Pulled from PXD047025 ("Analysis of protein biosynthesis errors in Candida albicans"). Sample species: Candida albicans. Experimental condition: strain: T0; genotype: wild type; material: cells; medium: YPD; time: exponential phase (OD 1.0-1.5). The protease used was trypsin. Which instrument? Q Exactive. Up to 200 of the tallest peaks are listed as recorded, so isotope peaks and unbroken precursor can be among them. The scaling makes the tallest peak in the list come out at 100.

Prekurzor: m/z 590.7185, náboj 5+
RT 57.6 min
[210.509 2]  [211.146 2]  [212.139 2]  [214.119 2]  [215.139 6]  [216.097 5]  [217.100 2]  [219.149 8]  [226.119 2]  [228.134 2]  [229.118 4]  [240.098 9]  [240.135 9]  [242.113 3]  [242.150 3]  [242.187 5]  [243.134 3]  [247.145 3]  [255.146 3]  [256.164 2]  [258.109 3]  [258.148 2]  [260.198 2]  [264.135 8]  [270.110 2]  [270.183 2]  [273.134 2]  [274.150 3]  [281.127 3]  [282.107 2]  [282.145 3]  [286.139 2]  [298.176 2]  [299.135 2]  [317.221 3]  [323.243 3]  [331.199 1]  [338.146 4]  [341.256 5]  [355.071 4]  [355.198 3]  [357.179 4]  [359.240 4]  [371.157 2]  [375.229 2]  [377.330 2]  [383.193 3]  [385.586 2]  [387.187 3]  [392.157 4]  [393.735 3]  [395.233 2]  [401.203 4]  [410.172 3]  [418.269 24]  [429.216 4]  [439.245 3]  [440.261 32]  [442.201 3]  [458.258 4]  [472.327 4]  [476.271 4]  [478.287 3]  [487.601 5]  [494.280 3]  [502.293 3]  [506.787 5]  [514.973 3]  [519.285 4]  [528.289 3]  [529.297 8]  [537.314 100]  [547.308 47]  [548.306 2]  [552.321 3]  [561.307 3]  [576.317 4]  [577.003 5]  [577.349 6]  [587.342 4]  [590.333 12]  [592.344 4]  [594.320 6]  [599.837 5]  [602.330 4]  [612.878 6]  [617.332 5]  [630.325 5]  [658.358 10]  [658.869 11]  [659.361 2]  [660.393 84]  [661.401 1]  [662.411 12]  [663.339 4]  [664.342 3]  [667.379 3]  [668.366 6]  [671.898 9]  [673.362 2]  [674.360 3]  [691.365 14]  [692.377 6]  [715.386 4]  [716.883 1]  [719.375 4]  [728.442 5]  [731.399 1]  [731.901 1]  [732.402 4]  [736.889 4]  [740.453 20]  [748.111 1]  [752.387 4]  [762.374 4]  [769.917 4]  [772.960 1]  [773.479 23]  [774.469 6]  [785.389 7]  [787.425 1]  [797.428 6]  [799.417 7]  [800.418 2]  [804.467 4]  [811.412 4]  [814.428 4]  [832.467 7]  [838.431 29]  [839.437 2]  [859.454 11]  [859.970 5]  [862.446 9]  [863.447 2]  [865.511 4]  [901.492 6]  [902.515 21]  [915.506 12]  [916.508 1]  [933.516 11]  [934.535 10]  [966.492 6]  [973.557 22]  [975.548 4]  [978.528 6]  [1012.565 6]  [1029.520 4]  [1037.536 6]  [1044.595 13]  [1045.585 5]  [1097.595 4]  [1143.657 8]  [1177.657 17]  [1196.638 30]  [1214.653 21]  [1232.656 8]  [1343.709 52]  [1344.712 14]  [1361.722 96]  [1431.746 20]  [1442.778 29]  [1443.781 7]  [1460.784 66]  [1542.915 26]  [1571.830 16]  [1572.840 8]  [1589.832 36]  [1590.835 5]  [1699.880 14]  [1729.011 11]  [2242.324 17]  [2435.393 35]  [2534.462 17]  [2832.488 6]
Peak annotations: 260.198 y2 +IK, 317.221 y3 +G, 418.269 y4 +T, 547.308 y5 +E, 660.393 y6 +L, 773.479 y7 +I, 902.515 y8 +E, 973.557 y9 +A, 1044.595 y10 +A, 258.148 b2 +EK, 242.150 b4++ +KP, 804.467 b7 +IHA, 933.516 b8 +E, 1214.653 b11 +PPS, 1361.722 b12 +F, 1460.784 b13 +V, 487.601 b13+++, 1589.832 b14 +E, 859.454 b15++ +Q, 529.297 y5-H2O, 240.135 b2-H2O, 393.735 b7-H2O++, 915.506 b8-H2O, 458.258 b8-H2O++, 1012.565 b9-H2O, 506.787 b9-H2O++, 1196.638 b11-H2O, 1343.709 b12-H2O, 1442.778 b13-H2O, 1571.830 b14-H2O, 1699.880 b15-H2O, 211.146 internal-PI, 215.139 internal-EI-CO, 216.097 internal-QS, 219.149 internal-FV-CO, 229.118 internal-VE, 240.098 internal-EQ-H2O, 243.134 internal-EI, 247.145 internal-FV, 258.109 internal-EQ, 264.135 internal-PPS-H2O, 282.145 internal-PPS, 338.146 internal-HAE, 357.179 internal-VEQ, 401.203 internal-LETG, 429.216 internal-PPSF, 217.100 internal-QS iso1, 661.401 y6 iso1, 916.508 b8-H2O iso1, 1344.712 b12-H2O iso1, 1443.781 b13-H2O iso1, 1572.840 b14-H2O iso1, 1590.835 b14 iso1
Likeliest peptide: EKKPIHAEPPSFVEQSTAAEILETGIK (very strong)
Modifications: none
Molecular formula: C132H213N33O43
Calculated monoisotopic mass: 2948.5495 Da
Error: +2.2 ppm
Intensity explained: 50%
Bond coverage: 18 of 26
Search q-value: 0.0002
From protein: ATP synthase subunit beta (ATP2, A0A1D8PKZ9)
Protein positions: 139-165
Likely co-fragmented peptide: LKVPPSIAQFSQTLDK, charge 3, m/z 591.34; its peaks: 242.187 b2, 341.256 b3, 476.271 y4, 691.365 y6, 838.431 y7, 966.492 y8, 1431.746 y13